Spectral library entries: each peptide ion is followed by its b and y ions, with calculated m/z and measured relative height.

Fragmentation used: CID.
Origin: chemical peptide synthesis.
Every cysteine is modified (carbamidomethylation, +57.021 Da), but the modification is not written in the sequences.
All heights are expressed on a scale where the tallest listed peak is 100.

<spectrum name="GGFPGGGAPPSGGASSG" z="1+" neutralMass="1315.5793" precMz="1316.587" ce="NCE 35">
<Mz>619.268 698.326 716.321 787.358 844.380 882.410 901.401 939.432 958.422 996.453 1055.475 1067.490 1154.522 1202.544 1241.555</Mz>
<i>3 7 100 4 3 4 3 4 1 3 65 11 9 8 10</i>
<label>"y8" "b9" "y9" "y10" "y11" "b11" "y12" "b12" "y13" "b13" "y14" "b14" "b15" "y15" "b16"</label>
</spectrum>

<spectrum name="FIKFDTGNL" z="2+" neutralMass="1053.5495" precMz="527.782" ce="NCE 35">
<Mz>246.145 261.160 303.166 389.255 404.214 405.213 454.248 462.235 519.241 536.323 651.350 666.309 752.398 794.404 809.419 907.488 923.462</Mz>
<i>4 31 3 8 10 2 6 52 70 3 12 16 9 100 9 3 19</i>
<label>"y2" "b2" "y3" "b3" "y4" "b7^2+" "y8^2+" "b8^2+" "y5" "b4" "b5" "y6" "b6" "y7" "b7" "y8" "b8"</label>
</spectrum>

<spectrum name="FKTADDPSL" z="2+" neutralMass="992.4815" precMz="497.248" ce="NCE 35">
<Mz>219.134 276.171 316.187 339.658 377.218 388.185 423.714 431.214 448.255 546.241 563.282 617.278 678.309 718.325 775.362 846.420 862.394</Mz>
<i>9 33 59 1 6 5 16 100 23 12 37 4 71 67 7 5 54</i>
<label>"y2" "b2" "y3" "b6^2+" "b3" "b7^2+" "y8^2+" "y4" "b4" "y5" "b5" "y6" "b6" "y7" "b7" "y8" "b8"</label>
</spectrum>

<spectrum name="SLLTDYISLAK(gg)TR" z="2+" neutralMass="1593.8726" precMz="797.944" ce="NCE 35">
<Mz>276.167 314.207 415.255 518.305 530.282 533.306 589.342 590.820 641.344 660.364 693.345 697.886 702.426 710.888 754.428 789.458 806.429 893.461 902.542 1006.546 1065.605 1077.583 1180.632 1281.680 1319.721 1394.764 1420.768</Mz>
<i>12 4 4 61 6 2 79 13 12 2 19 33 32 2 8 100 7 11 42 9 28 10 17 15 11 2 5</i>
<label>"y2" "b3" "b4" "y3" "b5" "y8^2+" "y4" "y9^2+" "y10^2+" "b11^2+" "b6" "y11^2+" "y5" "b12^2+" "y12^2+" "y6" "b7" "b8" "y7" "b9" "y8" "b10" "y9" "y10" "b11" "y11" "b12"</label>
</spectrum>

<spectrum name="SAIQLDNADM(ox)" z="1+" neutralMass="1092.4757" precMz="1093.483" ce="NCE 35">
<Mz>352.117 400.219 466.160 513.303 581.187 628.330 694.271 742.373 813.410 822.330 928.437 935.414</Mz>
<i>3 3 11 15 21 23 38 22 100 57 94 36</i>
<label>"y3" "b4" "y4" "b5" "y5" "b6" "y6" "b7" "b8" "y7" "b9" "y8"</label>
</spectrum>

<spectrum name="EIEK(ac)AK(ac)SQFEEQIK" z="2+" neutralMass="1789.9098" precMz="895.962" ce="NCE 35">
<Mz>260.197 372.177 388.255 499.761 517.298 542.282 613.319 646.341 702.338 710.378 766.367 774.899 783.425 793.409 822.909 831.441 870.457 921.468 998.515 1008.500 1145.584 1178.605 1249.642 1274.626 1403.669 1419.748 1531.728 1548.790 1644.812 1661.875</Mz>
<i>1 1 7 4 16 4 11 18 2 18 9 20 28 31 11 2 7 19 9 100 10 44 39 13 8 5 7 1 16 1</i>
<label>"y2" "b3" "y3" "b8^2+" "y4" "b4" "b5" "y5" "b11^2+" "y11^2+" "b12^2+" "y12^2+" "b6" "y6" "b13^2+" "y13^2+" "b7" "y7" "b8" "y8" "b9" "y9" "y10" "b10" "b11" "y11" "b12" "y12" "b13" "y13"</label>
</spectrum>

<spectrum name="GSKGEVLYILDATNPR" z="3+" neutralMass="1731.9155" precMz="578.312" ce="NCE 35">
<Mz>175.119 244.135 272.172 273.156 336.190 386.215 393.709 417.721 450.251 459.220 474.263 487.262 530.805 531.783 558.288 588.319 623.838 637.859 671.372 673.326 674.361 702.380 731.383 779.909 786.410 794.938 834.436 838.454 899.495 947.520</Mz>
<i>2 3 36 5 2 30 18 9 13 3 34 35 63 11 36 11 21 3 13 53 70 2 100 3 32 2 16 1 3 21</i>
<label>"y1" "y4^2+" "y2" "b3" "b7^2+" "y3" "y7^2+" "b8^2+" "y8^2+" "b5" "b9^2+" "y4" "b10^2+" "y9^2+" "b6" "b11^2+" "b12^2+" "y11^2+" "b7" "y6" "b13^2+" "y12^2+" "b14^2+" "b15^2+" "y7" "y14^2+" "b8" "y15^2+" "y8" "b9"</label>
</spectrum>

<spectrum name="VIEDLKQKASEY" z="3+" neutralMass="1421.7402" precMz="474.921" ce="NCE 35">
<Mz>182.081 213.160 457.229 483.766 541.280 597.288 605.801 621.340 662.343 725.346</Mz>
<i>3 9 9 15 3 13 100 11 27 2</i>
<label>"y1" "b2" "b4" "y8^2+" "y9^2+" "y5" "y10^2+" "b11^2+" "y11^2+" "y6"</label>
</spectrum>